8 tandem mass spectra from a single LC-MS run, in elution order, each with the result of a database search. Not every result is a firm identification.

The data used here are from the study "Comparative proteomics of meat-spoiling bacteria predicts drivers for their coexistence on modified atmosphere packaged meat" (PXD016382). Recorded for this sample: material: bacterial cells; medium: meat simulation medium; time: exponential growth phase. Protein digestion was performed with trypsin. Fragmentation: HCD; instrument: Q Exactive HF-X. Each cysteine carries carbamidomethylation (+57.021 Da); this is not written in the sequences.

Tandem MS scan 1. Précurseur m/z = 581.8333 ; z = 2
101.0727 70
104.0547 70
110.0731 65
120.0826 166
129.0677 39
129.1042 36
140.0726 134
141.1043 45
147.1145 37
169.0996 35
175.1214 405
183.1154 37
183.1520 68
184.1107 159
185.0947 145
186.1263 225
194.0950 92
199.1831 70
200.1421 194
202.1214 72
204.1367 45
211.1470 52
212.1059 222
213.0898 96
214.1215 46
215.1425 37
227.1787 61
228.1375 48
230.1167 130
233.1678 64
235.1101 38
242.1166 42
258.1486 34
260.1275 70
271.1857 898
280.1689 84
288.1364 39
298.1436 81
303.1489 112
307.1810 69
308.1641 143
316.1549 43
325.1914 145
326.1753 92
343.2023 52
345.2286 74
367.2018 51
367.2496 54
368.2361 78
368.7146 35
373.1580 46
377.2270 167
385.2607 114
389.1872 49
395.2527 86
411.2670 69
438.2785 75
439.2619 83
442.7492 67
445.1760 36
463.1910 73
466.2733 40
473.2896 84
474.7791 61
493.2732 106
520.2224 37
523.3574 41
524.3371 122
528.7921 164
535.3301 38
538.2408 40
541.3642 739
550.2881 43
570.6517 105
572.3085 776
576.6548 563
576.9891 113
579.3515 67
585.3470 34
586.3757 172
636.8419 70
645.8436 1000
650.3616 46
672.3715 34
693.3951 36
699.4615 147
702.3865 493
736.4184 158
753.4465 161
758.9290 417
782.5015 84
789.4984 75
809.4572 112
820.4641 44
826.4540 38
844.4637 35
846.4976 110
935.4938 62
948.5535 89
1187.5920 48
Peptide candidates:
- DSIM(ox)ILQGLR picked at isotope +1 [moderate]
Marked peaks: y1 175.1214, y3 345.2286, y4 473.2896, y5 586.3757, y6 699.4615, y7 846.4976, b3 316.1549, b4 463.1910, y7-CH4SO 782.5015, b3-H2O 298.1436, Imm-Q 101.0727, Imm-M 104.0547

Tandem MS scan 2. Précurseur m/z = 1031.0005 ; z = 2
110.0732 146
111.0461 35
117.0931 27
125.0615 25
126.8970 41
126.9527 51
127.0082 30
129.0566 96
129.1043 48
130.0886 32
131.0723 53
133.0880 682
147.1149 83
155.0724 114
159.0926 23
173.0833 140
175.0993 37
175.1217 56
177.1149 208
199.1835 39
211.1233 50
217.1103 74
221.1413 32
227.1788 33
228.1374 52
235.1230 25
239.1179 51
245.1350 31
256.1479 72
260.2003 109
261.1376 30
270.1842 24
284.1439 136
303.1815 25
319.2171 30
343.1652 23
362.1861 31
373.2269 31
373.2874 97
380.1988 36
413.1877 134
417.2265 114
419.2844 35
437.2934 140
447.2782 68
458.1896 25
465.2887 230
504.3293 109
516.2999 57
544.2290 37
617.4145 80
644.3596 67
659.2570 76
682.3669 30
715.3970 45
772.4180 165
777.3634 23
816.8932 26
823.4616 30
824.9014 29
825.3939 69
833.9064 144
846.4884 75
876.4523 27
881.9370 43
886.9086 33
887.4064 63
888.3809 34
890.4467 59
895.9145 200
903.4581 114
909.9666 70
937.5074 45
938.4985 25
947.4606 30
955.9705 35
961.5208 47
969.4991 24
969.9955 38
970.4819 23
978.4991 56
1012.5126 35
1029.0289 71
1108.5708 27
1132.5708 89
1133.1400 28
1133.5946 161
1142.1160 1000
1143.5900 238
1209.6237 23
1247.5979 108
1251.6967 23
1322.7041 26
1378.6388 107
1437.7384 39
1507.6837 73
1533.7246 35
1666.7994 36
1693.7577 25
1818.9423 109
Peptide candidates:
- VGLPWEMDTQMGAQVNQR picked at isotope +1 [very high]
Mods: none
Marked peaks: y1 175.1217, y2 303.1815, y3 417.2265, y4 516.2999, y5 644.3596, y6 715.3970, y7 772.4180, y8 903.4581, y10 1132.5708, y11 1247.5979, y12 1378.6388, y13 1507.6837, y14 1693.7577, y15²⁺ 895.9145, b3 270.1842, b6 682.3669, y15-H2O²⁺ 886.9086, y15-NH3²⁺ 887.4064, a2 129.1043, Imm-W 159.0926

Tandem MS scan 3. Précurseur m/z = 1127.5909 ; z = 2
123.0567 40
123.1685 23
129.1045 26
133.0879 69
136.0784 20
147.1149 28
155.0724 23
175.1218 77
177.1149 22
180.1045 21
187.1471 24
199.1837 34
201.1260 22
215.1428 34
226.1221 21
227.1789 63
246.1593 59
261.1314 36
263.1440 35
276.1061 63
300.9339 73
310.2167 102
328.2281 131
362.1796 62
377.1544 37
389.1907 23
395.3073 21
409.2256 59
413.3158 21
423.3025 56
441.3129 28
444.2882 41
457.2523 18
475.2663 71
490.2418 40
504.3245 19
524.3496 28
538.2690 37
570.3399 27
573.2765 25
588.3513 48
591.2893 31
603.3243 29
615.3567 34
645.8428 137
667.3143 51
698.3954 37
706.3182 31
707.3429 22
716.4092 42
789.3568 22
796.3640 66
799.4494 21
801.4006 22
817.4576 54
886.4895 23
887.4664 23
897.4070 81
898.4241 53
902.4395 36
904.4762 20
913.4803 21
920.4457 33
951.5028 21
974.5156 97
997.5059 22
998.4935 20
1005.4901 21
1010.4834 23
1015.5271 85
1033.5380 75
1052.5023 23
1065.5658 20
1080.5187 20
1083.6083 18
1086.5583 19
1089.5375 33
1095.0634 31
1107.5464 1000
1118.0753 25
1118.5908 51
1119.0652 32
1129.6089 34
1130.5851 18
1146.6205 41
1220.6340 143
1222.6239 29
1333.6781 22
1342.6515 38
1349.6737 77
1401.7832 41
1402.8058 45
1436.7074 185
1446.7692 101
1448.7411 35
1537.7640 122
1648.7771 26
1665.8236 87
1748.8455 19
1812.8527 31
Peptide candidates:
- LLTLM(ox)QTSEIPLTEEEYAR picked at isotope +1 [very high]
Mods: oxidation on M5
Marked peaks: y1 175.1218, y2 246.1593, y3 409.2256, y4 538.2690, y5 667.3143, y6 796.3640, y7 897.4070, y8 1010.4834, y9 1107.5464, y10 1220.6340, y11 1349.6737, y12 1436.7074, y13 1537.7640, y14 1665.8236, y15 1812.8527, b2 227.1789, b3 328.2281, b4 441.3129, b5 588.3513, b6 716.4092, b7 817.4576, b9 1033.5380, b10 1146.6205, y9-H2O 1089.5375, y14-NH3 1648.7771, y15-NH3²⁺ 898.4241, y17-NH3²⁺ 1005.4901, b3-H2O 310.2167, b4-H2O 423.3025, b5-CH4SO 524.3496, b5-H2O 570.3399, b6-H2O 698.3954, b7-H2O 799.4494, b8-H2O 886.4895, b8-NH3 887.4664, b9-H2O 1015.5271, b10-NH3 1129.6089, a2 199.1837, a4 413.3158, parent-H2O²⁺ 1118.0753, internal-LT-CO 187.1471, internal-LT 215.1428, internal-LM(ox) 261.1314, internal-M(ox)Q 276.1061, internal-TLM(ox) 362.1796, internal-M(ox)QT 377.1544, internal-LM(ox)Q 389.1907, internal-LTLM(ox) 475.2663, internal-TLM(ox)Q 490.2418, Imm-Y 136.0784

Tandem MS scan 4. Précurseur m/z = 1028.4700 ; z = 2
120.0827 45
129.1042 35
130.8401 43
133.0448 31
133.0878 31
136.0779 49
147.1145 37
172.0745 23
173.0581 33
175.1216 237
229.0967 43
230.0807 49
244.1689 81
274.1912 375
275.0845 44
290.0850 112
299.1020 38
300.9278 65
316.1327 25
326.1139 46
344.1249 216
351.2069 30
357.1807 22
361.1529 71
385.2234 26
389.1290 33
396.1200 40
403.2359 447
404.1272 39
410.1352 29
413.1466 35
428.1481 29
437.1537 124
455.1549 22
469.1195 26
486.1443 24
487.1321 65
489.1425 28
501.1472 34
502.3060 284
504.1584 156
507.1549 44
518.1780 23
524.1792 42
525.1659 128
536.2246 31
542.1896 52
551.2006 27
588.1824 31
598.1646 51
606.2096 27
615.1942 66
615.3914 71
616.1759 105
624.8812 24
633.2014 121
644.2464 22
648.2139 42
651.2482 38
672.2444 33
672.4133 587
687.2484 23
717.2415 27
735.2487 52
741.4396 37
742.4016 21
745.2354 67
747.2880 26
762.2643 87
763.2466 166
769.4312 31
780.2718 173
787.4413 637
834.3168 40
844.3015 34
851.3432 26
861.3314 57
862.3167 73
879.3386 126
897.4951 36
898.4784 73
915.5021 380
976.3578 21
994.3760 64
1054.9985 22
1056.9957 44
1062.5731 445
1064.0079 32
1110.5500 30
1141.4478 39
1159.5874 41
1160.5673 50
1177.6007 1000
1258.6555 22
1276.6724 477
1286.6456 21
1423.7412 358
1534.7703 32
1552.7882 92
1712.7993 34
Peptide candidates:
- DGGNCEFVDFQN(deam)GIVEVR [very high]
Mods: deamidation on N12
Marked peaks: y1 175.1216, y2 274.1912, y3 403.2359, y4 502.3060, y5 615.3914, y6 672.4133, y7 787.4413, y8 915.5021, y9 1062.5731, y10 1177.6007, y11 1276.6724, y12 1423.7412, y13 1552.7882, b2 173.0581, b3 230.0807, b4 344.1249, b5 504.1584, b6 633.2014, b7 780.2718, b8 879.3386, b9 994.3760, b10 1141.4478, y3-H2O 385.2234, y7-H2O 769.4312, y8-H2O 897.4951, y8-NH3 898.4784, y10-H2O 1159.5874, y10-NH3 1160.5673, y11-H2O 1258.6555, y13-H2O 1534.7703, b4-H2O 326.1139, b5-H2O 486.1443, b5-NH3 487.1321, b6-H2O 615.1942, b6-NH3 616.1759, b7-H2O 762.2643, b7-NH3 763.2466, b8-H2O 861.3314, b8-NH3 862.3167, b9-H2O 976.3578, a8 851.3432, internal-GN 172.0745, internal-GGN 229.0967, internal-NC 275.0845, internal-CE 290.0850, internal-GGNC 389.1290, internal-NCE 404.1272, internal-CEF 437.1537, internal-CEFV 536.2246, internal-NCEF 551.2006, Imm-F 120.0827, Imm-C(cam) 133.0448

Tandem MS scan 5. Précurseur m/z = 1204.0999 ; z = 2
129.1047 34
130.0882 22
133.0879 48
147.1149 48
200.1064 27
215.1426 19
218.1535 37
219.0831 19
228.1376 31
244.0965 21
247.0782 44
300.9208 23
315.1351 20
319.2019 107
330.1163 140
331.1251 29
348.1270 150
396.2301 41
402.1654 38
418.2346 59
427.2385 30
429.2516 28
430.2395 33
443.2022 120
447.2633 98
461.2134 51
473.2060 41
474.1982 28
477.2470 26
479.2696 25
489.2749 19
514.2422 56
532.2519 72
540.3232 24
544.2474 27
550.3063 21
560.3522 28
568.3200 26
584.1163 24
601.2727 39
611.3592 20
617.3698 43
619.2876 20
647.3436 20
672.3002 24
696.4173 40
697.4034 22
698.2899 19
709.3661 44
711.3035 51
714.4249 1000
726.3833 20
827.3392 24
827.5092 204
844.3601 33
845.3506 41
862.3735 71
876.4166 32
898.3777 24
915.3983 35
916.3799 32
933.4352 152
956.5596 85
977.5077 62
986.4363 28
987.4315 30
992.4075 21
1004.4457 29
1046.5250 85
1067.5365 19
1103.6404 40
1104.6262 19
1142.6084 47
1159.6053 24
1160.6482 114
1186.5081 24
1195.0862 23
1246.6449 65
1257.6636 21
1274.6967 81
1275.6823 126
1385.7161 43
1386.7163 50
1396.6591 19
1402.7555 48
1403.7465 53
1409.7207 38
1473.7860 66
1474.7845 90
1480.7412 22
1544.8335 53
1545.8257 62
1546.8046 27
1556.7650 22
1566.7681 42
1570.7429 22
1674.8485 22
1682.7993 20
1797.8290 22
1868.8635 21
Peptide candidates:
- DMTIASNEAAQN(deam)GFELPGLQTAK [low]
- DMTIASNEAAQNGFELPGLQTAK picked at isotope +1 [very low]
Marked peaks, assuming the first: y1 147.1149, y2 218.1535, y3 319.2019, y4 447.2633, y5 560.3522, y6 617.3698, y7 714.4249, y8 827.5092, y9 956.5596, y11 1160.6482, y12 1275.6823, y13 1403.7465, y14 1474.7845, y15 1545.8257, y16 1674.8485, b2 247.0782, b3 348.1270, b4 461.2134, b5 532.2519, b6 619.2876, b8 862.3735, b10 1004.4457, y1-H2O 129.1047, y1-NH3 130.0882, y4-H2O 429.2516, y4-NH3 430.2395, y7-H2O 696.4173, y7-NH3 697.4034, y12-H2O 1257.6636, y13-H2O 1385.7161, y13-NH3 1386.7163, b3-H2O 330.1163, b4-H2O 443.2022, b5-H2O 514.2422, b6-H2O 601.2727, b8-H2O 844.3601, b8-NH3 845.3506, b9-H2O 915.3983, b9-NH3 916.3799, b10-H2O 986.4363, b10-NH3 987.4315, a2 219.0831, parent-H2O²⁺ 1195.0862, internal-AQ 200.1064, internal-TI 215.1426, internal-NE 244.0965, internal-NEA 315.1351, internal-PGLQ 396.2301, internal-ASNE 402.1654, internal-PGLQTA 568.3200

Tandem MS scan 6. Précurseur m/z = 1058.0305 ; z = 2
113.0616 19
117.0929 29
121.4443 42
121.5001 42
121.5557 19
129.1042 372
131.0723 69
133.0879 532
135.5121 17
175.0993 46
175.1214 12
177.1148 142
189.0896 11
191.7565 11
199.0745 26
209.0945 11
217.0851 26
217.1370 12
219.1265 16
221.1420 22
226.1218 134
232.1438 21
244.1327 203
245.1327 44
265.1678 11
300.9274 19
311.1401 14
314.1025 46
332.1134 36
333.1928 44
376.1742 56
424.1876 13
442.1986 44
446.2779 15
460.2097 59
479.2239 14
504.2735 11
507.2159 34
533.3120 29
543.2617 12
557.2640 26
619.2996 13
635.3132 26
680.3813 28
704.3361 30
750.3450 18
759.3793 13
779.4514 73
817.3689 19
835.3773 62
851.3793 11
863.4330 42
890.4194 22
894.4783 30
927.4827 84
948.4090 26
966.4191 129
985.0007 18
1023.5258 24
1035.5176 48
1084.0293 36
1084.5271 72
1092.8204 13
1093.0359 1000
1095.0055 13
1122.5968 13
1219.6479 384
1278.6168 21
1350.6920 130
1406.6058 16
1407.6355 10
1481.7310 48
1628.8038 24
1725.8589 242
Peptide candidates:
- QGGFLGYLGTDSLTDVEWR picked at isotope +1 [very low]
Marked peaks: y1 175.1214, y5 704.3361, y11 1278.6168, b6-NH3 543.2617

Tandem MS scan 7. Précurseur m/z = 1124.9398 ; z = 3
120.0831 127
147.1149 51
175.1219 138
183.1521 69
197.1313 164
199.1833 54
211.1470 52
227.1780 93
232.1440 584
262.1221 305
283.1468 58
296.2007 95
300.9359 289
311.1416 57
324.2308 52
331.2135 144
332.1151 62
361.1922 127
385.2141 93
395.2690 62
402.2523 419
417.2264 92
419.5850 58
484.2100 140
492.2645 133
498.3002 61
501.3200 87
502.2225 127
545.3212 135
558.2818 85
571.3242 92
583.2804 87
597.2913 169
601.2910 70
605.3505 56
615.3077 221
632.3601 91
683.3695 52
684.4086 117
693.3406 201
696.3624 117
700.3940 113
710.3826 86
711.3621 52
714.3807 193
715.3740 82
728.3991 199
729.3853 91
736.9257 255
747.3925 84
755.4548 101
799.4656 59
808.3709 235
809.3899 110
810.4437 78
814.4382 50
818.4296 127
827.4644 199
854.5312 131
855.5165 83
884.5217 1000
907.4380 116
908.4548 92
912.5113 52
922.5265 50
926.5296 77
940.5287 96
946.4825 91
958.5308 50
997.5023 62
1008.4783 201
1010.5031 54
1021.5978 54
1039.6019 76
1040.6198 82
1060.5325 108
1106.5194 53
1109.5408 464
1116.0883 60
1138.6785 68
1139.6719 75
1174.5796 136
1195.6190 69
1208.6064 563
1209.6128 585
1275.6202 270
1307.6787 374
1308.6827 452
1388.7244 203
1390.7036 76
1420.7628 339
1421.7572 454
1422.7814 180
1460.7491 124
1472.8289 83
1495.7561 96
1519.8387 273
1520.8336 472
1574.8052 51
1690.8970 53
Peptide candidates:
- FNVPIIAVGNLSDAALSNSVITNNQADMVAVGR picked at isotope +2 [high]
Mods: none
Marked peaks: y1 175.1219, y2 232.1440, y3 331.2135, y4 402.2523, y5 501.3200, y6 632.3601, y7 747.3925, y8 818.4296, y9 946.4825, y10 1060.5325, y11 1174.5796, y12 1275.6202, y13 1388.7244, y15 1574.8052, y26²⁺ 1308.6827, b2 262.1221, b3 361.1922, b5 571.3242, b6 684.4086, b7 755.4548, b8 854.5312, b11 1138.6785, y7-H2O 729.3853, internal-PII 324.2308, internal-PIIA 395.2690, Imm-F 120.0831, b11 13C 1139.6719

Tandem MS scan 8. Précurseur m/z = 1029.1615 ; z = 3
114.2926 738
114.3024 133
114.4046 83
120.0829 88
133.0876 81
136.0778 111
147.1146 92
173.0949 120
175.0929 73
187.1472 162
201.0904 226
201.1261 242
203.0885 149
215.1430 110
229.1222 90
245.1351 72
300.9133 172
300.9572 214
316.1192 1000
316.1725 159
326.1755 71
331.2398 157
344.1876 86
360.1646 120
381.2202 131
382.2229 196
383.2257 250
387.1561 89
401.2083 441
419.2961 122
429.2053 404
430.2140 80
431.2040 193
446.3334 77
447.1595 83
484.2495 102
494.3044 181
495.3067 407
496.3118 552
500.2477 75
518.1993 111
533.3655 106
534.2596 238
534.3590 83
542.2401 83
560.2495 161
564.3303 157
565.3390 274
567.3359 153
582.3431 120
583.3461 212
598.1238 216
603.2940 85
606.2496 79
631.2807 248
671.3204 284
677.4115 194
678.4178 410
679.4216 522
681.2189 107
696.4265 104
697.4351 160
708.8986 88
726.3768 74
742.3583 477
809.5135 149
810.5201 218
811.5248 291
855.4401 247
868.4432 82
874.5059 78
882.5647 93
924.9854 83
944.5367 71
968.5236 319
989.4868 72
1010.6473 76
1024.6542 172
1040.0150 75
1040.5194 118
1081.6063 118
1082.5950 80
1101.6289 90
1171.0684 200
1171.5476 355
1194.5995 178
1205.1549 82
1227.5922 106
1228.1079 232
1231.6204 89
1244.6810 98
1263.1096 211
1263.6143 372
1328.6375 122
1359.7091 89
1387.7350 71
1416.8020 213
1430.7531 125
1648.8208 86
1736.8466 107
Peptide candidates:
- AEDIMALDM(ox)TELSSMADYILIAHGNSEK picked at isotope +1 [very high]
Mods: oxidation on M9
Marked peaks: y1 147.1146, y5 534.2596, y6 671.3204, y7 742.3583, y8 855.4401, y9 968.5236, y10 1081.6063, y11 1244.6810, y12 1359.7091, y13 1430.7531, y15 1648.8208, y16²⁺ 868.4432, y17²⁺ 924.9854, y18²⁺ 989.4868, y19²⁺ 1040.0150, y21²⁺ 1171.0684, y22²⁺ 1227.5922, y23²⁺ 1263.1096, y24²⁺ 1328.6375, b2 201.0904, b3 316.1192, b4 429.2053, b5 560.2495, b6 631.2807, b5-H2O 542.2401, a2 173.0949, a4 401.2083, internal-IMA 316.1725, internal-TEL-H2O 326.1755, internal-TEL 344.1876, internal-DIM 360.1646, internal-DIMA 431.2040, Imm-Y 136.0778, y19²⁺ 13C 1040.5194, y23²⁺ 13C 1263.6143